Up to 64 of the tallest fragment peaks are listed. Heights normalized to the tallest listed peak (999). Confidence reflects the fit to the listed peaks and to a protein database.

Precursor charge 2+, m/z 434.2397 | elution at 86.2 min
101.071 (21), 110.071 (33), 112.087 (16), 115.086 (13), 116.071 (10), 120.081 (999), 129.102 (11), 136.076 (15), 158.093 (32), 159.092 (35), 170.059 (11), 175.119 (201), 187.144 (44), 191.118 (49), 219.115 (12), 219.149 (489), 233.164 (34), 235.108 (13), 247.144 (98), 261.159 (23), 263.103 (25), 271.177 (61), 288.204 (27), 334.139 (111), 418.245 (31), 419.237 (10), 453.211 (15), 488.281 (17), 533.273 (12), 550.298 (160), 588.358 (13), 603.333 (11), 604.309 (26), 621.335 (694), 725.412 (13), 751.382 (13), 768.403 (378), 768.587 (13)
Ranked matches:
  VFADFLR | confident, 99%
Mods: none
Error: -0.2 ppm
Cleavages seen: 5 of 6
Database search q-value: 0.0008
From protein: tRNA-specific 2-thiouridylase MnmA (mnmA, Q1LJ45)
Residues: 80-86
Neutral mass: 866.465 Da
Order not fixed by the main ion series: D4-F5
Matched peaks: immonium R-NH3 = 112.087; immonium F = 120.081; y1-NH3 = 158.093; y1 = 175.119; int(FA-CO) = 191.118; int(FA) = 219.115; a2 = 219.149; int(FL-CO) = 233.164; int(DF-CO) = 235.108; b2 = 247.144; int(FL) = 261.159; int(DF) = 263.103; y2-NH3 = 271.177; y2 = 288.204; int(FAD) = 334.139; y3-NH3 = 418.245; y4-NH3 = 533.273; y4 = 550.298; y5-NH3 = 604.309; y5 = 621.335; y6-NH3 = 751.382; y6 = 768.403

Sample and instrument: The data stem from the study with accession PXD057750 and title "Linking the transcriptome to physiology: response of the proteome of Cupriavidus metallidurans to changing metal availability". Origin (species): Cupriavidus metallidurans CH34. Sample details: medium: Tris-buffered mineral salt medium with sodium gluconate. enzyme=trypsin. Measured on Orbitrap Exploris 480 (HCD).